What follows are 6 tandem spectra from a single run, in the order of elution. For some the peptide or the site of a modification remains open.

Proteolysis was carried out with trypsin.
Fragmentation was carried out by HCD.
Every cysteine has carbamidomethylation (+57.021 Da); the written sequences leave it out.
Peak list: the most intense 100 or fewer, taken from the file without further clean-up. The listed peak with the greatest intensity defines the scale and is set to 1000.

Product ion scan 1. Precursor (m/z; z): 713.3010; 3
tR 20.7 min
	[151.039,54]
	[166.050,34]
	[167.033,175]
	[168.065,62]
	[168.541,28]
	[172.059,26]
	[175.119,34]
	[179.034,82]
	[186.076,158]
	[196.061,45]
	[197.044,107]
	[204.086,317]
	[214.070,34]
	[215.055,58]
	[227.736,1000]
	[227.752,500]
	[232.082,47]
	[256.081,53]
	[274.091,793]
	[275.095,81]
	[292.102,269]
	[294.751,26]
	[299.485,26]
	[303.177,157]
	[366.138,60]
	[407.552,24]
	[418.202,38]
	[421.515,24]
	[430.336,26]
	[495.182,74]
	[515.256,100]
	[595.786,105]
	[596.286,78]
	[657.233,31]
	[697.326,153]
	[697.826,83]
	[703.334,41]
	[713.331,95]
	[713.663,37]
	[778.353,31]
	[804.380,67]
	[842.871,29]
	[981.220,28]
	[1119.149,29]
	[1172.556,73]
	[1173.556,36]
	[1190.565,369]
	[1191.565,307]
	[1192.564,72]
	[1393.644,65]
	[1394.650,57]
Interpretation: EGSLTSTPDGAR with O-linked sugar of composition HexNAc1Hex1NeuAc2 (+947.323 Da) (unlocalised)
Probability: 0.90
Next best: -
Neutral mass: 2136.881 Da
Peak identities: oxonium HexNAc-2H2O (168.065), y1 (175.119), oxonium HexNAc-H2O (186.076), oxonium HexNAc (204.086), oxonium NeuAc-H2O (274.091), oxonium NeuAc-H2O 13C (275.095), oxonium NeuAc (292.102), y3 (303.177), oxonium HexHexNAc (366.138), y4 (418.202), y5 (515.256), Y0^2 (595.786), Y0^2 13C (596.286), oxonium HexHexNAcNeuAc (657.233), Y1^2 (697.326), Y1^2 13C (697.826), y7 (703.334), y8 (804.380), Y0 (1190.565), Y0 13C (1191.565), Y0 13C2 (1192.564), Y1 (1393.644), Y1 13C (1394.650)

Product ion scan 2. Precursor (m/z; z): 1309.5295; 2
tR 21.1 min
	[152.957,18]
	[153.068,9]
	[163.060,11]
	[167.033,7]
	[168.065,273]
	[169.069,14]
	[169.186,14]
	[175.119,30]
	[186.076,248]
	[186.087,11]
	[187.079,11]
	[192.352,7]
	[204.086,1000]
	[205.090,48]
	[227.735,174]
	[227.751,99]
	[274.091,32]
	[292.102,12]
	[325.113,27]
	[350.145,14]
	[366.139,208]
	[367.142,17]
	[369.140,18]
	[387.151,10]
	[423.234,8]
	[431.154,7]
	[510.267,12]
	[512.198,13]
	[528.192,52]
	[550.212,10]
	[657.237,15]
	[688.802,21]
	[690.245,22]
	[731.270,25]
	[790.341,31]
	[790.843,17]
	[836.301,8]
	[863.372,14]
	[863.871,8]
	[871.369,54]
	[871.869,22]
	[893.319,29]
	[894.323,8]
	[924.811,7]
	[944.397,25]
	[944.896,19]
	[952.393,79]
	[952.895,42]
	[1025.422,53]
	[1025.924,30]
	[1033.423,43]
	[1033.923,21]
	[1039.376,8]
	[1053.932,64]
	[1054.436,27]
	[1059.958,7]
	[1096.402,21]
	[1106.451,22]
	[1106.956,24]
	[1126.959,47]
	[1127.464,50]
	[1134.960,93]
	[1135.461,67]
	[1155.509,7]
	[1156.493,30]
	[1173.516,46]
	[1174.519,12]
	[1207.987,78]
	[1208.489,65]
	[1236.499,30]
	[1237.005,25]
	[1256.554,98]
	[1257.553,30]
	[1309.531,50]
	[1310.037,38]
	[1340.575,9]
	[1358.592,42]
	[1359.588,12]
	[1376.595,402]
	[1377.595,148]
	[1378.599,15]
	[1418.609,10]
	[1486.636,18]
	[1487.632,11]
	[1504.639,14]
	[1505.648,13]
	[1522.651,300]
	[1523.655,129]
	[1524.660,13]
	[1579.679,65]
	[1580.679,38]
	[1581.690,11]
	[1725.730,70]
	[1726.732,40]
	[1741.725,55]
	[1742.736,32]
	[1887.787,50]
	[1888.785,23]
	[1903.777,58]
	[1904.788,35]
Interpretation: EEQYNSTFR, glycosylated (about 1445 Da of glycan, composition uncertain)
Probability: 0.90
Next best: -
Neutral mass: 2617.044 Da
Peak identities: oxonium HexNAc-2H2O (168.065), oxonium HexNAc-2H2O 13C (169.069), y1 (175.119), oxonium HexNAc-H2O (186.076), oxonium HexNAc-H2O 13C (187.079), oxonium HexNAc (204.086), oxonium HexNAc 13C (205.090), oxonium HexHexNAc (366.139), oxonium HexHexNAc 13C (367.142), b3-18 (369.140), y4 (510.267), oxonium HexHexNAcFuc (512.198), oxonium Hex2HexNAc (528.192), Y1^2 (688.802), Y2^2 (790.341), Y2^2 13C (790.843), Y2+Fuc^2 (863.372), Y2+Fuc^2 13C (863.871), Y3^2 (871.369), Y3^2 13C (871.869), Y4^2 (952.393), Y4^2 13C (952.895), Y5^2 (1033.423), Y5^2 13C (1033.923), Y0 (1173.516), Y0 13C (1174.519), p^2 (1309.531), p^2 13C (1310.037), Y1 (1376.595), Y1 13C (1377.595), Y1 13C2 (1378.599), Y1+Fuc (1522.651), Y1+Fuc 13C (1523.655), Y1+Fuc 13C2 (1524.660), Y2 (1579.679), Y2 13C (1580.679), Y2 13C2 (1581.690), Y2+Fuc (1725.730), Y2+Fuc 13C (1726.732), Y3 (1741.725), Y3 13C (1742.736), Y4 (1903.777), Y4 13C (1904.788)

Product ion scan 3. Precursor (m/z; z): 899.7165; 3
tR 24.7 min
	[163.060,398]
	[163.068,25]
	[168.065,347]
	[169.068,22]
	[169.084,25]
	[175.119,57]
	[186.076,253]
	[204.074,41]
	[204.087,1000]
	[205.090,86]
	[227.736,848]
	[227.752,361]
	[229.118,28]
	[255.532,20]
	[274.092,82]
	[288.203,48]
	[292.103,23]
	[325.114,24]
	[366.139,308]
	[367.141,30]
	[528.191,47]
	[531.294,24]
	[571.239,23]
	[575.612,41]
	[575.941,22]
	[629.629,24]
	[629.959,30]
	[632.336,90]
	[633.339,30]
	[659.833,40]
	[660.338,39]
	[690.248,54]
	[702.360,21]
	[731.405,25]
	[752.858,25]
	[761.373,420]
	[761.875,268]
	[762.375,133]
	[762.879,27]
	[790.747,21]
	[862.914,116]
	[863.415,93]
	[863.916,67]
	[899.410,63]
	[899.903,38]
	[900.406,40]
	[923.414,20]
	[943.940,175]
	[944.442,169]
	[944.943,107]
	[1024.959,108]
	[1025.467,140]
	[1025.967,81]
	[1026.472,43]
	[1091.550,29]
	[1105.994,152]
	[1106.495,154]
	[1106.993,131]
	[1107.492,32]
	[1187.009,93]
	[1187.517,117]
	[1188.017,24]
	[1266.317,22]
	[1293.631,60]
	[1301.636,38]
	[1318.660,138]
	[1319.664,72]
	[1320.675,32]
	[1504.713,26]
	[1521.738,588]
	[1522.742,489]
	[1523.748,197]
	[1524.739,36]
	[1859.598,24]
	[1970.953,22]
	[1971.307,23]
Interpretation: IDSTGNVTNELR carrying about 1378 Da of N-glycan of unsettled composition
Probability: 0.90
Next best: -
Neutral mass: 2696.128 Da
Peak identities: oxonium HexNAc-2H2O (168.065), oxonium HexNAc-2H2O 13C (169.068), y1 (175.119), oxonium HexNAc-H2O (186.076), oxonium HexNAc (204.087), oxonium HexNAc 13C (205.090), b2 (229.118), y2 (288.203), oxonium HexHexNAc (366.139), oxonium HexHexNAc 13C (367.141), oxonium Hex2HexNAc (528.191), y4 (531.294), b6-17 (571.239), Y2^3 (575.612), Y2^3 13C (575.941), Y3^3 (629.629), Y3^3 13C (629.959), y5 (632.336), y5 13C (633.339), Y0^2 (659.833), Y0^2 13C (660.338), y6 (731.405), Y1^2 (761.373), Y1^2 13C (761.875), Y1^2 13C2 (762.375), Y1^2 13C3 (762.879), Y2^2 (862.914), Y2^2 13C (863.415), Y2^2 13C2 (863.916), Y3^2 (943.940), Y3^2 13C (944.442), Y3^2 13C2 (944.943), Y4^2 (1024.959), Y4^2 13C (1025.467), Y4^2 13C2 (1025.967), Y4^2 13C3 (1026.472), Y5^2 (1105.994), Y5^2 13C (1106.495), Y5^2 13C2 (1106.993), Y5^2 13C3 (1107.492), Y0 (1318.660), Y0 13C (1319.664), Y0 13C2 (1320.675), Y1 (1521.738), Y1 13C (1522.742), Y1 13C2 (1523.748), Y1 13C3 (1524.739)

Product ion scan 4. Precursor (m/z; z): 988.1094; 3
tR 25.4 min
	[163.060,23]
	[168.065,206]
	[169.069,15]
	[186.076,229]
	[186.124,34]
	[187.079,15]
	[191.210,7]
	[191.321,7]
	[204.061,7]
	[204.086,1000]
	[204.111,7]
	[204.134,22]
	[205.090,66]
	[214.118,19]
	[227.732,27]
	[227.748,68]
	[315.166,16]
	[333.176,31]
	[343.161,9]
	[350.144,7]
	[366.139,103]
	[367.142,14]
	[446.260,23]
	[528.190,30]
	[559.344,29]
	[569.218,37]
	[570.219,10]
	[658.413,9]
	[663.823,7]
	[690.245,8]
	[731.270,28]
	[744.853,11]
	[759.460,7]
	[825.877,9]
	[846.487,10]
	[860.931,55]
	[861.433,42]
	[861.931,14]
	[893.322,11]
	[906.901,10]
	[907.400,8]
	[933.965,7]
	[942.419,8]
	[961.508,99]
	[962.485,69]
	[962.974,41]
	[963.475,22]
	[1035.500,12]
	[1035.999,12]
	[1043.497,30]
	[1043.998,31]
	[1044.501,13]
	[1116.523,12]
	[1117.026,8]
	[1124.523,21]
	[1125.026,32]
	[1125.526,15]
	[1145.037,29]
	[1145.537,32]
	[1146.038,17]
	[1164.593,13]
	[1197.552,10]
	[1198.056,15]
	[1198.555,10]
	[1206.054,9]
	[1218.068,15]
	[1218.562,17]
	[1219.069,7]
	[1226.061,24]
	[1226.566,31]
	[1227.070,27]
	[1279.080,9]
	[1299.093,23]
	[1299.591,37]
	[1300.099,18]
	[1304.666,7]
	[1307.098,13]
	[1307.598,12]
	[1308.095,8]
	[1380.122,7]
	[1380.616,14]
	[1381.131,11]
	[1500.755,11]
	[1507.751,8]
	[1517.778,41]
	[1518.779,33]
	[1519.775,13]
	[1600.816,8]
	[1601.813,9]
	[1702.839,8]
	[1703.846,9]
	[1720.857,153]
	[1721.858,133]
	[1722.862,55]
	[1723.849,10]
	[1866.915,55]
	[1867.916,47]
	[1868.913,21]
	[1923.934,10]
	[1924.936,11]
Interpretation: NVETNNSTVLIEGK, carrying an N-glycan of composition HexNAc4Hex3Fuc1 (+1444.534 Da) at an undetermined site
Probability: 0.90
Next best: -
Neutral mass: 2961.306 Da
Peak identities: oxonium HexNAc-2H2O (168.065), oxonium HexNAc-2H2O 13C (169.069), oxonium HexNAc-H2O (186.076), a2 (186.124), oxonium HexNAc-H2O 13C (187.079), oxonium HexNAc (204.086), y2 (204.134), oxonium HexNAc 13C (205.090), b2 (214.118), a3 (315.166), y3 (333.176), oxonium HexHexNAc (366.139), oxonium HexHexNAc 13C (367.142), y4 (446.260), oxonium Hex2HexNAc (528.190), y5 (559.344), Y1^2 (860.931), Y1^2 13C (861.433), Y1^2 13C2 (861.931), Y2+Fuc^2 (1035.500), Y2+Fuc^2 13C (1035.999), Y3^2 (1043.497), Y3^2 13C (1043.998), Y3^2 13C2 (1044.501), Y4^2 (1124.523), Y4^2 13C (1125.026), Y4^2 13C2 (1125.526), Y0 (1517.778), Y0 13C (1518.779), Y0 13C2 (1519.775), Y1 (1720.857), Y1 13C (1721.858), Y1 13C2 (1722.862), Y1+Fuc (1866.915), Y1+Fuc 13C (1867.916), Y1+Fuc 13C2 (1868.913), Y2 (1923.934), Y2 13C (1924.936)

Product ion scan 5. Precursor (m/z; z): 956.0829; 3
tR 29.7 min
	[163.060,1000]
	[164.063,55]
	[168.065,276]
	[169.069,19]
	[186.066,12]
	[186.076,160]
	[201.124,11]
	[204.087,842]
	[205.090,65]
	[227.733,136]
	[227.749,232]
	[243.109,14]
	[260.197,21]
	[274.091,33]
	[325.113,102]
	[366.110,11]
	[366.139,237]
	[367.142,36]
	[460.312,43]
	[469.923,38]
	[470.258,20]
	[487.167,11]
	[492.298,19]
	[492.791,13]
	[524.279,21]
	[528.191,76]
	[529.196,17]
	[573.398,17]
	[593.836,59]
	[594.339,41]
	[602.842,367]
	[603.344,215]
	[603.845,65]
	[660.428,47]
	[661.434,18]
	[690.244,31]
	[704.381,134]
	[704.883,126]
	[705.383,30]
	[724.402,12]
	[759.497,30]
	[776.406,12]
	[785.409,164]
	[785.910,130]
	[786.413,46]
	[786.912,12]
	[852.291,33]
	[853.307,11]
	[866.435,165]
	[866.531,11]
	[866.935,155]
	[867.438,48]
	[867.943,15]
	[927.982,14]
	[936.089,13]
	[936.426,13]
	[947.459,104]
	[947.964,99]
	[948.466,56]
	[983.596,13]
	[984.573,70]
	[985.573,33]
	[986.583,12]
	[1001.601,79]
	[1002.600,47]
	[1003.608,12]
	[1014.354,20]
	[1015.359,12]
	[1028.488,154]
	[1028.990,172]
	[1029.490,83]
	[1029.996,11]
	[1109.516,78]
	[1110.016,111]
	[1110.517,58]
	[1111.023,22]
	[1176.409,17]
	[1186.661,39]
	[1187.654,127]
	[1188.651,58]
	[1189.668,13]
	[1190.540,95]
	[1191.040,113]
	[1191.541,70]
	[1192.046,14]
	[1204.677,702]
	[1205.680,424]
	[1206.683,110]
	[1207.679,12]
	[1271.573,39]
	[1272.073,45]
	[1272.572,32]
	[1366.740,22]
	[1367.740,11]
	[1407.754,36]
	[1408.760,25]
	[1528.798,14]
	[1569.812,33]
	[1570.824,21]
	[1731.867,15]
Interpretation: QN[Glycan:HexNAc2Hex9]VSLSILK
Probability: 0.90
Next best: -
Calculated monoisotopic mass: 2865.2259 Da; Error: +0.4 ppm; Bond coverage: 5 of 8; Neutral mass: 2865.227 Da
Peak identities: oxonium HexNAc-2H2O (168.065), oxonium HexNAc-2H2O 13C (169.069), oxonium HexNAc-H2O (186.076), SL internal (201.124), oxonium HexNAc (204.087), oxonium HexNAc 13C (205.090), b2 (243.109), y2 (260.197), oxonium HexHexNAc (366.139), oxonium HexHexNAc 13C (367.142), y4 (460.312), Y2^3 (469.923), Y2^3 13C (470.258), b5-18 (524.279), oxonium Hex2HexNAc (528.191), oxonium Hex2HexNAc 13C (529.196), y5 (573.398), Y1^2 (602.842), Y1^2 13C (603.344), Y1^2 13C2 (603.845), y6 (660.428), y6 13C (661.434), Y2^2 (704.381), Y2^2 13C (704.883), Y2^2 13C2 (705.383), b7-18 (724.402), y7 (759.497), Y3^2 (785.409), Y3^2 13C (785.910), Y3^2 13C2 (786.413), Y3^2 13C3 (786.912), Y4^2 (866.435), Y4^2 13C (866.935), Y4^2 13C2 (867.438), Y4^2 13C3 (867.943), Y5^2 (947.459), Y5^2 13C (947.964), Y5^2 13C2 (948.466), Y0 (1001.601), Y0 13C (1002.600), Y0 13C2 (1003.608), Y1 (1204.677), Y1 13C (1205.680), Y1 13C2 (1206.683), Y1 13C3 (1207.679), Y2 (1407.754), Y2 13C (1408.760), Y3 (1569.812), Y3 13C (1570.824), Y4 (1731.867)

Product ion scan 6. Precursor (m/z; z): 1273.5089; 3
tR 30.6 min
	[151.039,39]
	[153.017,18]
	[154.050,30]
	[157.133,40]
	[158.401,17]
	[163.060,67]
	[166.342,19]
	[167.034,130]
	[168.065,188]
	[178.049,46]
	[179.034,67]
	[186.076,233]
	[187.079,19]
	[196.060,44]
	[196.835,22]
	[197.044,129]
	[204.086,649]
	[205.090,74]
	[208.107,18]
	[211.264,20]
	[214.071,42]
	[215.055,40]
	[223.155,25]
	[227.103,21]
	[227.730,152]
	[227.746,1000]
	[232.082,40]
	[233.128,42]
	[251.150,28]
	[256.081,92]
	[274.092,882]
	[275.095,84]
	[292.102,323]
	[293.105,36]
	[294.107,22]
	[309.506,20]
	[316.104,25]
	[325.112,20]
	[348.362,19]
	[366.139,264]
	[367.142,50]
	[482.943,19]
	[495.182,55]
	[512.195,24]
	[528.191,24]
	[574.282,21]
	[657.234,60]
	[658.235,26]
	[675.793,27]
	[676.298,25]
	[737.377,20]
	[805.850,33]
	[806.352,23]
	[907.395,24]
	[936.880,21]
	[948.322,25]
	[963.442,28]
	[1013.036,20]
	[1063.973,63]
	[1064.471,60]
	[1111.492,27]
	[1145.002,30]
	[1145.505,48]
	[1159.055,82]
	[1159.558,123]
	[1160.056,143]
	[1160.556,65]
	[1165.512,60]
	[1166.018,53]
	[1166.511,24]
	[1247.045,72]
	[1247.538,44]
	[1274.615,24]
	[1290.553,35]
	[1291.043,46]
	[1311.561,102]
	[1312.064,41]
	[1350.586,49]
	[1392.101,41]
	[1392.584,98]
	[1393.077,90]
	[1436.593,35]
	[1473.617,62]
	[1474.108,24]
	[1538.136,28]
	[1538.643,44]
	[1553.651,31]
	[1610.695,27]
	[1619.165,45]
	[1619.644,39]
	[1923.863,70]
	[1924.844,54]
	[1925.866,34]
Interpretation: unknown
Neutral mass: 3817.505 Da